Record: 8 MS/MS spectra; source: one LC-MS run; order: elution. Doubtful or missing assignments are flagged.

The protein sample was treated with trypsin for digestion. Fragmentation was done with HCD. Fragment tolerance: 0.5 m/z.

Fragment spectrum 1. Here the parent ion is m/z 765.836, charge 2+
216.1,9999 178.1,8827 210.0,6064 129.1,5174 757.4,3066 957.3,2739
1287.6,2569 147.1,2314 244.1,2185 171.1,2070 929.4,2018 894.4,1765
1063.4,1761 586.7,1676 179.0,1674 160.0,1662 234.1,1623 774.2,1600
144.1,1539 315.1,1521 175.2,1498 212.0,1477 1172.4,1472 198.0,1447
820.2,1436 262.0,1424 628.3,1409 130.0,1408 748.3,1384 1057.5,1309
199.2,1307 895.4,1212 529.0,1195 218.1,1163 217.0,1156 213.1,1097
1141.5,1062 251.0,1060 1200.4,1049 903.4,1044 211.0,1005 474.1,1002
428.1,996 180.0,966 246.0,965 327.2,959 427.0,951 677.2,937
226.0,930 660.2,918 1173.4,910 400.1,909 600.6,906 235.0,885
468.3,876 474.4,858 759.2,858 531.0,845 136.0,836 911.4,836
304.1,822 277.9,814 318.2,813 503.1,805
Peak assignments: 147.1 y1; 218.1 y2; 468.3 y4; 628.3 y5; 757.4 y6; 894.4 y7; 1057.5 y8; 1172.4 y9; 586.7 y9^2+; 1287.6 y10; 244.1 b2; 474.1 b4; 774.2 b6; 903.4 b7; 1063.4 b8; 1200.4 b9; 129.1 y1-H2O; 226.0 b2-H2O; 216.1 a2; 136.0 imm. Y; 895.4 y7 M+1; 1173.4 y9 M+1
Candidate sequences:
1. [Carbamidomethyl]-SVDDYHEC[Carbamidomethyl]HLAK, probability 0.65
2. something unlisted, probability 0.35
Neutral mass: 1529.657 Da

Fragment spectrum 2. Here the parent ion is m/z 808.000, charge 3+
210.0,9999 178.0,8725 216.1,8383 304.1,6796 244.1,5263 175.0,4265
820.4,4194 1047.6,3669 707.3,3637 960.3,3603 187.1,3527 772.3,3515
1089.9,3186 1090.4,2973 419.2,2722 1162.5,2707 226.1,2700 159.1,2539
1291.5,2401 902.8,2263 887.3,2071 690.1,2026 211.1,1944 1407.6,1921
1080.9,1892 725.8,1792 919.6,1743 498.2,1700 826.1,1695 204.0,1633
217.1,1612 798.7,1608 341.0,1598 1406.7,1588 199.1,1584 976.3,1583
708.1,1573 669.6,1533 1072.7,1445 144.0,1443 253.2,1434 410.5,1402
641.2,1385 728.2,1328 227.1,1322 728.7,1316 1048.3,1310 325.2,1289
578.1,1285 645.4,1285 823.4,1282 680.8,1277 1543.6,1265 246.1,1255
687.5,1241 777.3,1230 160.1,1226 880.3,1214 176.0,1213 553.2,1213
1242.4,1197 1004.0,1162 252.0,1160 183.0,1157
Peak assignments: 175.0 y1; 304.1 y2; 419.2 y3; 210.0 y3^2+; 707.3 y5; 820.4 y6; 919.6 y7; 1047.6 y9; 1162.5 y10; 1291.5 y11; 1406.7 y12; 1543.6 y13; 772.3 y13^2+; 902.8 y15^2+; 960.3 y16^2+; 1004.0 y17^2+; 669.6 y17^3+; 1089.9 y19^2+; 244.1 b2; 777.3 b7; 226.1 b2-H2O; 1242.4 b11-NH3; 216.1 a2; 159.1 imm. W; 708.1 y5 M+1
Candidate sequences:
1. GWGNSDC[Carbamidomethyl]THDEDAGVIC[Carbamidomethyl]KDER selected as M+1, probability 0.98
PTMs: carbamidomethylation on C7 and carbamidomethylation on C17; Chemical formula: C96H145N31O39S2; Cleavages seen: 16 of 20; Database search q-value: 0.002; Neutral mass: 2420.978 Da (M+1 peak)

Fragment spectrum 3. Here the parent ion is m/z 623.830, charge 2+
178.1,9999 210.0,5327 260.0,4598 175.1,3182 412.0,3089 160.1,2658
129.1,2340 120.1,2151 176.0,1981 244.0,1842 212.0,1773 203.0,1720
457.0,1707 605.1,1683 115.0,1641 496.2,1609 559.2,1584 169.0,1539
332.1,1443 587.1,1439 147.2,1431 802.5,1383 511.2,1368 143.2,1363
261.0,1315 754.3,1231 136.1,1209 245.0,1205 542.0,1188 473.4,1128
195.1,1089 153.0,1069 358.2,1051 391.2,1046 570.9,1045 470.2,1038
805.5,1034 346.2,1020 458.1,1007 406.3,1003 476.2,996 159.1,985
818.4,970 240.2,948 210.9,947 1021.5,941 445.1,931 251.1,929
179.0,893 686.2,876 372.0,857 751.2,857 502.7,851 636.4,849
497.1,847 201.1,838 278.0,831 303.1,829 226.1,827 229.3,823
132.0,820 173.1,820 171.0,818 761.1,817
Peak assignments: 147.2 y1; 244.0 y2; 358.2 y6^2+; 802.5 y7; 203.0 b2; 332.1 b3; 445.1 b4; 129.1 y1-H2O; 175.1 a2
Candidate sequences:
1. SDELSKELTPK, probability 0.90
PTMs: none; Chemical formula: C53H91N13O21; Cleavages seen: 6 of 10; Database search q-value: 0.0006; Neutral mass: 1245.645 Da

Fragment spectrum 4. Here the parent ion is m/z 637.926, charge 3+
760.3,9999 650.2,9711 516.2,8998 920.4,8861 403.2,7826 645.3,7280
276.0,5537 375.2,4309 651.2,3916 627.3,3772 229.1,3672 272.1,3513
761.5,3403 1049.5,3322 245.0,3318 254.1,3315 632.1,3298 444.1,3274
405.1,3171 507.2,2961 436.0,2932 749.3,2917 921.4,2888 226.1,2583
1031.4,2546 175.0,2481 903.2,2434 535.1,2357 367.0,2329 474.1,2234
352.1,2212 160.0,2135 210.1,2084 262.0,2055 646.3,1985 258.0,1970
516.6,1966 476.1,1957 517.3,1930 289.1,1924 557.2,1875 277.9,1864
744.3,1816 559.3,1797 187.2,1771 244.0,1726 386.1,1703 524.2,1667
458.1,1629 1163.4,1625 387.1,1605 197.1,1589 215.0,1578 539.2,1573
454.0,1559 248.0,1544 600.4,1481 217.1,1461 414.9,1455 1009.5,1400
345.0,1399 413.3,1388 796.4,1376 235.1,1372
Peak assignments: 289.1 y2; 403.2 y3; 516.2 y4; 645.3 y5; 760.3 y6; 920.4 y7; 1049.5 y8; 1163.4 y9; 276.0 b2; 436.0 b3; 535.1 b4; 650.2 b5; 749.3 b6; 272.1 y2-NH3; 386.1 y3-NH3; 627.3 y5-H2O; 1031.4 y8-H2O; 248.0 a2; 507.2 a4; 175.0 b1 or y1; 646.3 y5 M+1; 651.2 b5 M+1; 761.5 y6 M+1; 921.4 y7 M+1
Candidate sequences:
1. [Carbamyl]-MTC[Carbamidomethyl]VDVNEC[Carbamidomethyl]DELNNR, probability 0.85
2. something unlisted, probability 0.15
PTMs: carbamylation on the N-terminus, carbamidomethylation on C3 and carbamidomethylation on C9; Chemical formula: C72H118N24O31S3; Cleavages seen: 12 of 14; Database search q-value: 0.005; Neutral mass: 1910.756 Da

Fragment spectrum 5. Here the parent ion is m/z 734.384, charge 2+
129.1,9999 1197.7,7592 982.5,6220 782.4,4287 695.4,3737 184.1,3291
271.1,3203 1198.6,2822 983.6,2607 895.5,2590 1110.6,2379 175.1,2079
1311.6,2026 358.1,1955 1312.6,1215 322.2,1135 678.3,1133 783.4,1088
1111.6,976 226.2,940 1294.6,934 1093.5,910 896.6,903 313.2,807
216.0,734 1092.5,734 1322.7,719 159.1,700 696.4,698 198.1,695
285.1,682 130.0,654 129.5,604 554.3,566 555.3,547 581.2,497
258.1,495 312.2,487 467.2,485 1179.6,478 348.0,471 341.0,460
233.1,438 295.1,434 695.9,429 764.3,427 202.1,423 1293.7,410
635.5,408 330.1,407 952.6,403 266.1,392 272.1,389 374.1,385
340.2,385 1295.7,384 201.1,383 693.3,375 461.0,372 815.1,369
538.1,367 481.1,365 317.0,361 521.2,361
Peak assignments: 175.1 y1; 322.2 y2; 695.4 y5; 782.4 y6; 895.5 y7; 982.5 y8; 1110.6 y9; 1197.7 y10; 1311.6 y11; 271.1 b2; 358.1 b3; 678.3 y5-NH3; 764.3 y6-H2O; 1092.5 y9-H2O; 1093.5 y9-NH3; 1179.6 y10-H2O; 1294.6 y11-NH3; 340.2 b3-H2O; 341.0 b3-NH3; 129.1 a1; 330.1 a3; 783.4 y6 M+1; 896.6 y7 M+1; 983.6 y8 M+1; 1111.6 y9 M+1; 1198.6 y10 M+1; 1295.7 y11-NH3 M+1; 1312.6 y11 M+1
Candidate sequences:
1. [Carbamidomethyl]-VNSQSLSPYLFR, probability 0.85
2. something unlisted, probability 0.15
PTMs: carbamidomethylation on the N-terminus; Chemical formula: C66H102N18O20; Cleavages seen: 9 of 11; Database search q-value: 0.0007; Neutral mass: 1466.753 Da

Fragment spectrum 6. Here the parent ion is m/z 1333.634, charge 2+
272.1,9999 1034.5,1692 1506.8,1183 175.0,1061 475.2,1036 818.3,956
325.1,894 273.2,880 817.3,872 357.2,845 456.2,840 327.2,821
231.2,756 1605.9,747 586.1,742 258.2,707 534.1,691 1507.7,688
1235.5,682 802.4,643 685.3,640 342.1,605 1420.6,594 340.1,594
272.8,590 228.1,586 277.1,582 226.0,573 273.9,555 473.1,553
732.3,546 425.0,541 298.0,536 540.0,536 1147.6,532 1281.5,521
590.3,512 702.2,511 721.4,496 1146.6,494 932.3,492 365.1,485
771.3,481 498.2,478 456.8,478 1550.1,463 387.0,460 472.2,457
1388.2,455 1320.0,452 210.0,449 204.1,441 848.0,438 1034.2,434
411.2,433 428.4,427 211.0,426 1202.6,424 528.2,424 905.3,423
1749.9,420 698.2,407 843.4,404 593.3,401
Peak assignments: 175.0 y1; 272.1 y2; 387.0 y3; 817.3 y7; 932.3 y8; 1146.6 y10; 1506.8 y13; 327.2 b3; 456.2 b4; 732.3 b6; 586.1 b5-NH3; 802.4 b7-NH3; 428.4 a4; 1507.7 y13 M+1
Candidate sequences:
1. VVQEFESVELSC[Carbamidomethyl]IITDSQTNDPR, probability 0.90
PTMs: carbamidomethylation on C12; Chemical formula: C112H180N30O43S; Cleavages seen: 10 of 22; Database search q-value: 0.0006; Neutral mass: 2665.253 Da

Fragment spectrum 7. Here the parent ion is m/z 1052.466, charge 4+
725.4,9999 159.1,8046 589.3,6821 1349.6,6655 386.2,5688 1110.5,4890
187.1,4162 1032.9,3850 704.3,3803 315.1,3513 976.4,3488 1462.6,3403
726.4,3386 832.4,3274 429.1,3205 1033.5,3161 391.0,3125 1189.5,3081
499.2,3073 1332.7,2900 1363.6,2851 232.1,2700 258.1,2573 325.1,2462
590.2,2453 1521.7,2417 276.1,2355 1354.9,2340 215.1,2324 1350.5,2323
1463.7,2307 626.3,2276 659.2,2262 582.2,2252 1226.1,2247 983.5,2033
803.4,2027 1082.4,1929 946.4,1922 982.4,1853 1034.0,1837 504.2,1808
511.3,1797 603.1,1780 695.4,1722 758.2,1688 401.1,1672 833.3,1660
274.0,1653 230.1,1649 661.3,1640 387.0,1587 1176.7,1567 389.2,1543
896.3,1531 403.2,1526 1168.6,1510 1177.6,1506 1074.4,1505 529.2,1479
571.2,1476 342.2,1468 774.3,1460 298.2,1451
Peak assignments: 429.1 y4; 589.3 y5; 704.3 y6; 832.4 y7; 1074.4 y9; 1189.5 y10; 1349.6 y11; 1462.6 y12; 896.3 y15^2+; 976.4 y16^2+; 1032.9 y17^2+; 1082.4 y18^2+; 401.1 b3; 529.2 b4; 626.3 b5; 725.4 b6; 982.4 b8; 1110.5 b9; 315.1 y3-NH3; 571.2 y5-H2O; 511.3 b4-H2O; 187.1 a2; 215.1 b2 or y4^2+; 159.1 imm. W; 590.2 y5 M+1; 726.4 b6 M+1; 833.3 y7 M+1; 1350.5 y11 M+1; 1463.7 y12 M+1
Candidate sequences:
1. DVWKPVPC[Carbamidomethyl]QIC[Carbamidomethyl]VC[Carbamidomethyl]DN[Deamidated]GNVLC[Carbamidomethyl]DDVIC[Carbamidomethyl]DELKDC[Carbamidomethyl]PNAK, probability 0.60
2. DVWKPVPC[Carbamidomethyl]QIC[Carbamidomethyl]VC[Carbamidomethyl]DNGN[Deamidated]VLC[Carbamidomethyl]DDVIC[Carbamidomethyl]DELKDC[Carbamidomethyl]PNAK, probability 0.35
The fragments leave the site open.
Neutral mass: 4205.835 Da

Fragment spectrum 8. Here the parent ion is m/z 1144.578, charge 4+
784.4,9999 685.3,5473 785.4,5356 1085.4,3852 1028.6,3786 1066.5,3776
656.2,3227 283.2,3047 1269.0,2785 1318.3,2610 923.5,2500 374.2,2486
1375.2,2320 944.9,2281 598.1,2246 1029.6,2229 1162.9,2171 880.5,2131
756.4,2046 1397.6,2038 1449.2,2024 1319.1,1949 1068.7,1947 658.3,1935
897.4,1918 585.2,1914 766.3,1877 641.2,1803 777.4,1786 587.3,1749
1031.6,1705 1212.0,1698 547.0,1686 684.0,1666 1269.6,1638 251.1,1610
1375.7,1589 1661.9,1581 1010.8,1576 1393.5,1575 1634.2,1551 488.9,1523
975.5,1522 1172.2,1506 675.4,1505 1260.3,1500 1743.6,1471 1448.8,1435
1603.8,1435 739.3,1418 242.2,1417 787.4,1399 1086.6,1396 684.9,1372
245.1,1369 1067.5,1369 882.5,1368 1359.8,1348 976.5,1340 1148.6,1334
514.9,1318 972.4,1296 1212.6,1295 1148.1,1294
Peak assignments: 658.3 y5; 1028.6 y8; 514.9 y8^2+; 880.5 y14^2+; 1212.0 y19^2+; 1269.0 y20^2+; 1318.3 y21^2+; 1375.2 y22^2+; 251.1 b2; 685.3 b6; 784.4 b7; 1066.5 b10; 656.2 b12^2+; 777.4 b14^2+; 1449.2 b25-H2O^2+; 785.4 b7 M+1; 1029.6 y8 M+1; 1067.5 b10 M+1
Candidate sequences:
1. LHTDAFVPGQPFELQFLVLENEYQVFVNSK[Carbamidomethyl]PIC[Carbamidomethyl]QFAHR, probability 0.15
2. LHTDAFVPGQPFELQFLVLENEYQVFVNSKPIC[Carbamidomethyl]QFAH[Carbamidomethyl]R, probability 0.10
3. LHTDAFVPGQPFELQFLVLENE[Carbamidomethyl]YQVFVNSKPIC[Carbamidomethyl]QFAHR, probability 0.05
4. LHTDAFVPGQPFELQFLVLE[Carbamidomethyl]NEYQVFVNSKPIC[Carbamidomethyl]QFAHR, probability 0.05
5. something unlisted, probability 0.65
The fragments leave the site open.
Neutral mass: 4574.283 Da